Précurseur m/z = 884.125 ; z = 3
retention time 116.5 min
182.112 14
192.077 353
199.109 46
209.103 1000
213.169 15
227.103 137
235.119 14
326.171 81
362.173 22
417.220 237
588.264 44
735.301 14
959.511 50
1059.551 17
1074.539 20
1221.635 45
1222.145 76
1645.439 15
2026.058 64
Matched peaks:
y4	417.22
y9	959.51
y10 +D	1074.54
y22^2	1221.64
b2 +AH	209.10
internal-PE-CO	199.11
internal-PE	227.10
internal-HP	235.12
internal-PEV	326.17
internal-VFD	362.17
internal-PEVFD	588.26
y22^2 M+1	1222.15
Top candidate: AHPEVFDVLLQVLDDGRLTDGQGR
P(correct): 60%
Also possible: something else (prob. 40%)
Precursor neutral mass: 2649.353 Da

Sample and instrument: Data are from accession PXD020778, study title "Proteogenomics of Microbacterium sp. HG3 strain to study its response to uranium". This sample is of Microbacterium sp. origin. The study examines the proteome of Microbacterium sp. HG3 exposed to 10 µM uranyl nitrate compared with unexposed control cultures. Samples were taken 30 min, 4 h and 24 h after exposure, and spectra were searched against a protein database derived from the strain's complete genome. The sample: strain: HG3. Digestion: trypsin. The peptides were measured on Q Exactive HF.